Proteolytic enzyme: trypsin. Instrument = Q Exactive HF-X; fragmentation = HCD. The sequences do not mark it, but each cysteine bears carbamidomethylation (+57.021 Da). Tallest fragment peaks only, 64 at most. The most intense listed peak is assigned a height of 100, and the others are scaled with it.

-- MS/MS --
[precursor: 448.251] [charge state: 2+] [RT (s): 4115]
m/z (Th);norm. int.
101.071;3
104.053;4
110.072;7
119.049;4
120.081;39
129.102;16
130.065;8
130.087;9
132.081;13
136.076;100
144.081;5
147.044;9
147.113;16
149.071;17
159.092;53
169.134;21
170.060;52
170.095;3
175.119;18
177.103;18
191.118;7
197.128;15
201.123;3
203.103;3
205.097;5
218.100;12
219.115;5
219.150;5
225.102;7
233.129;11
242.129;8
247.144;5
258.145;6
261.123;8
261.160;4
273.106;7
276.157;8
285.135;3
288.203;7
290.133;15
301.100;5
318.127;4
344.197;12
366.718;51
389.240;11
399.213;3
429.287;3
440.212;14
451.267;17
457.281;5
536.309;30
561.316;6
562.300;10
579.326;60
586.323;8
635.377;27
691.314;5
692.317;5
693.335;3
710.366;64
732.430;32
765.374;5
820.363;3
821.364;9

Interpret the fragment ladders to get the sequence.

A neutral mass of 894.487 Da follows from the precursor at m/z 448.251 with charge 2+.

Reading the y ions from the C-terminus, with water plus a proton (19.018) as the start:
y1 147.113: +128.095 = K
y2 276.157: +129.044 = E
y3 389.240: +113.083 = L/I
y4 536.309: +147.069 = F
y5 635.377: +99.068 = V
y6 732.430: +97.053 = P
Remainder from the last y ion to MH+: 163.06 = Y

The matched peptide is YPVFLEK, calculated mass 894.485 Da. The masses do not tell L from I, so that choice is not read from the ladders.

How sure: very strong, 99%
Fragment ions: [(136.08, "Imm-Y"), (366.72, "y6^2"), (120.08, "Imm-F"), (732.43, "y6"), (536.31, "y4"), (635.38, "y5"), (129.10, "y1-H2O"), (147.11, "y1"), (344.20, "PVF internal"), (233.13, "a2"), (389.24, "y3"), (130.09, "y1-NH3"), (586.32, "PVFLE internal"), (276.16, "y2"), (261.12, "b2"), (258.15, "y2-H2O"), (457.28, "PVFL internal")]